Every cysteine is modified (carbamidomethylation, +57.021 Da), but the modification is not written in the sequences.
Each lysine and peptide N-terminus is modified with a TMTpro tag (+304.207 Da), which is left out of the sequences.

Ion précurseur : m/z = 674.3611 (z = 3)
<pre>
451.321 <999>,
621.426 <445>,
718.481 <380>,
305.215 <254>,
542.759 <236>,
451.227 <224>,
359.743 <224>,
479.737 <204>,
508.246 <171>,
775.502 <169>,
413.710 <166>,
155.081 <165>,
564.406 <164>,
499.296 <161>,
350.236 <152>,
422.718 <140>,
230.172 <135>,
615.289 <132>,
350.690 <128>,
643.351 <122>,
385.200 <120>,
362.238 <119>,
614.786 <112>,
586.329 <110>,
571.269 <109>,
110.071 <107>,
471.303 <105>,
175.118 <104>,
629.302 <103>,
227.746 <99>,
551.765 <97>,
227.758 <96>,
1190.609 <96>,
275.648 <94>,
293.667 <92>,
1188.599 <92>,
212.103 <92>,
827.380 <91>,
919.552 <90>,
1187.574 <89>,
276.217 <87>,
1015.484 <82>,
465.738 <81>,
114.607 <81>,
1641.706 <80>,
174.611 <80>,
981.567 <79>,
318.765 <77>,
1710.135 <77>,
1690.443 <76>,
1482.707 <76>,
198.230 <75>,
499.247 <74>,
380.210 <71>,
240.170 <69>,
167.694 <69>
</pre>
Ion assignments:
ion	m/z
y1 +K	451.32
y2 +I	564.41
y3 +G	621.43
y4 +P	718.48
y4^2	359.74
y5 +G	775.50
y7 +GS	919.55
b1 +G	362.24
b2 +H	499.30
b3 +S	586.33
b3^2	293.67
b4 +G	643.35
b5^2 +G	350.69
b7^2 +SG	422.72
b8^2 +G	451.23
b9^2 +G	479.74
b10 +G	1015.48
b10^2	508.25
b11^2 +S	551.77
b6-H2O^2	385.20
b7-H2O^2	413.71
b10-H2O^2	499.25
b11-H2O^2	542.76
b12-H2O^2	571.27
b13-H2O^2	614.79
a2	471.30
internal GP	155.08
internal GPG	212.10
immonium H	110.07
whole tag	305.22
b13-H2O^2 13C	615.29
Rank 1: GHSGGSGGGGSGSGPGIK (confidence 99%)
Modifications: only the fixed ones; Elemental formula: C71[13C]14H139N23[15N]4O29; Monoisotopic mass: 2020.0583 Da; Matched intensity: 72%; Bonds covered: 15 of 17; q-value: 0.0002; Source protein: Fibronectin type III domain-containing protein 3B (FNDC3B, Q53EP0); Protein positions: 228-245; Organism: Homo sapiens; Residues the ladder does not order: S6-G7, G12-S13

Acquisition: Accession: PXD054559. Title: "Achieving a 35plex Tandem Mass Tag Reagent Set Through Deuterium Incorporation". Species of origin: Homo sapiens. The sample: material: cells. Digestion of the proteins employed trypsin. Fragmented by HCD.